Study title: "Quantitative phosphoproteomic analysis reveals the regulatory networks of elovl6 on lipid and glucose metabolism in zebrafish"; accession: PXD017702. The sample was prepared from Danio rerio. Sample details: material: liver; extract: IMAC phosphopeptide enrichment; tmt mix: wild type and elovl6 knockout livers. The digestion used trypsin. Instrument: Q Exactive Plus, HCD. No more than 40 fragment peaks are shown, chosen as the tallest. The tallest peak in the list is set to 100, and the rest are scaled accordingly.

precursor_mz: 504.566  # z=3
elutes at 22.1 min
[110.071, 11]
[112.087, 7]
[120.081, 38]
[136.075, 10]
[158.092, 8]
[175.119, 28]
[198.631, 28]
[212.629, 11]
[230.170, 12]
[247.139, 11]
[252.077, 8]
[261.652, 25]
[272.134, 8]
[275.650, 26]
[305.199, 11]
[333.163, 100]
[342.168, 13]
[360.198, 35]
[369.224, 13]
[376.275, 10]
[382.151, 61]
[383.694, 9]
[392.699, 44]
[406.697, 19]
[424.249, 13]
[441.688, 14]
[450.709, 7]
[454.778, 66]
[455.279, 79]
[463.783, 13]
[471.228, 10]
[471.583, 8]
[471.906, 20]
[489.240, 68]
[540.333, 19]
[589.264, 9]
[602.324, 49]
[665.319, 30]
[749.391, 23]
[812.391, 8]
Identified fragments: 110.071: imm H; 112.087: imm R-NH3; 120.081: imm F; 158.092: y(1)-NH3+; 175.119: y(1)+; 212.629: b(2)++; 230.170: whole tag; 247.139: b(3)-H3PO4++; 272.134: y(2)-NH3+; 275.650: b(4)-H3PO4++; 333.163: b(5)-H3PO4++; 360.198: y(3)+; 382.151: b(5)++; 406.697: b(6)-H3PO4++; 424.249: b(2)+; 471.228: y(4)-H2O+; 471.906: precursor-H3PO4+++; 489.240: y(4)+; 602.324: y(5)+; 665.319: b(5)-H3PO4+; 749.391: y(6)+; 812.391: b(6)-H3PO4+
Call: (tmt)-GHS(ph)GDFLEANR [0.99]
Chemical formula: C58[13C]4H96N18[15N]O23P; Calculated mass: 1510.6769 Da; Share of listed intensity explained: 61%; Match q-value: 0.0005; Protein: Receptor protein-tyrosine kinase (erbb3a, A0A8M2BD22); Measured neutral mass: 1510.676 Da; Residues the ladder does not order: G1-H2, S3-D5, A9-N10